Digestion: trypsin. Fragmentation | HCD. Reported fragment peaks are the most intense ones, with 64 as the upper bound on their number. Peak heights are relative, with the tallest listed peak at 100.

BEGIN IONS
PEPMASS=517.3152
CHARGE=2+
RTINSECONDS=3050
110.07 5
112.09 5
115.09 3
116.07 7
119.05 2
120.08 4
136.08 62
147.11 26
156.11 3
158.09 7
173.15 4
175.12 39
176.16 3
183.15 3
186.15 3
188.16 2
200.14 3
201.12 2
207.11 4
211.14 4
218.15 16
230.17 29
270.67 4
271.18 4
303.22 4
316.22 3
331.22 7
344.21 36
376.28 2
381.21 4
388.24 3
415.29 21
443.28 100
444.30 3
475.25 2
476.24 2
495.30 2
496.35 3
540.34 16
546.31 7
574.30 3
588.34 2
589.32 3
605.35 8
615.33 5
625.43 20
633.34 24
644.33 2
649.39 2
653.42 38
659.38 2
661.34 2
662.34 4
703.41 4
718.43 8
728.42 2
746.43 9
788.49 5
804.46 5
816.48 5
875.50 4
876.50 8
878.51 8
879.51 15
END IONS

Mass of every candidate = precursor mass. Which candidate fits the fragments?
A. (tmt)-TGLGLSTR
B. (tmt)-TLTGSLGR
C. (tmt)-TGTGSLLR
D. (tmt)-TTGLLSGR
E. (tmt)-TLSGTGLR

C, i.e. (tmt)-TGTGSLLR. Matched b and y ion counts: 4 for A, 4 for B, 7 for C, 3 for D and 5 for E.

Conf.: 0.99
Ion assignments:
y1: 175.12
y7: 703.41
b1: 331.22
b2: 388.24
b4: 546.31
b5: 633.34
b6: 746.43
y1-NH3: 158.09
y2-NH3: 271.18
b5-H2O: 615.33
b6-H2O: 728.42
a1: 303.22
a5: 605.35
a6: 718.43
imm(R-NH3): 112.09
cleaved tag: 230.17